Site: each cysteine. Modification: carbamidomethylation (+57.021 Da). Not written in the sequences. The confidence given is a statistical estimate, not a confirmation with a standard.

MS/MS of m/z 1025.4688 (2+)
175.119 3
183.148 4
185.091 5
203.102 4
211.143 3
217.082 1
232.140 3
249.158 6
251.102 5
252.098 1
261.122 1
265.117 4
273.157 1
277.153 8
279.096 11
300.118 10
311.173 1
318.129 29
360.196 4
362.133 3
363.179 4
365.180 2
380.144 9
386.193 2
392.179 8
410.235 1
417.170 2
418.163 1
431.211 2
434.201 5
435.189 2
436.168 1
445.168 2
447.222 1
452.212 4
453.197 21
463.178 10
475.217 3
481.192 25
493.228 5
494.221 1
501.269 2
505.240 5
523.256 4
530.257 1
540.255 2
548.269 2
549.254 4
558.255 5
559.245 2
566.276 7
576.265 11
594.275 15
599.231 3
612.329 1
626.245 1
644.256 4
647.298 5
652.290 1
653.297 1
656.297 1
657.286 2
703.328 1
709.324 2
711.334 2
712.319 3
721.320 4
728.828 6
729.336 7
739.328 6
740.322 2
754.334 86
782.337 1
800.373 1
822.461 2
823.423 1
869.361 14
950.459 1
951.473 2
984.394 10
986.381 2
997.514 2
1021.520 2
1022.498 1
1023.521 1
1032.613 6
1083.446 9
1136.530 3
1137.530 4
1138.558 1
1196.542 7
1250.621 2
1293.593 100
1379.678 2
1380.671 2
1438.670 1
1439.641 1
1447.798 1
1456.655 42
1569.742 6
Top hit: TTDYIYPIVDDPYMMGR (99%)
Modifications: none
Calculated monoisotopic mass: 2048.9224 Da
Matched intensity: 80%
Backbone bonds with an ion: 15 of 16
From protein: Selenide, water dikinase 1 (SEPHS1, P49903)
Residues: 85-101
Organism: Homo sapiens
Neutral mass: 2048.923 Da
Peak assignments: 175.119 -> y1, 183.148 -> int. PI-CO, 185.091 -> b2-H2O, 203.102 -> b2, 211.143 -> int. PI, 217.082 -> int. TD, 232.140 -> y2, 249.158 -> int. YI-CO, 251.102 -> int. DY-CO, 261.122 -> int. YP, 277.153 -> int. YI, 279.096 -> int. DY, 300.118 -> b3-H2O, 318.129 -> b3, 362.133 -> int. TDY-H2O, 363.179 -> y3, 380.144 -> int. TDY, 392.179 -> int. DYI, 453.197 -> a4, 463.178 -> b4-H2O, 481.192 -> b4, 493.228 -> int. TDYI, 494.221 -> y4, 566.276 -> a5, 576.265 -> b5-H2O, 594.275 -> b5, 647.298 -> y11²⁺, 657.286 -> y5, 728.828 -> y12²⁺, 729.336 -> y12²⁺ isotope, 739.328 -> b6-H2O, 754.334 -> y6, 869.361 -> y7, 984.394 -> y8, 1083.446 -> y9, 1196.542 -> y10, 1293.593 -> y11, 1439.641 -> y12-NH3, 1456.655 -> y12, 1569.742 -> y13

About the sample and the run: The analysed material came from Homo sapiens. Fragmentation mode: HCD.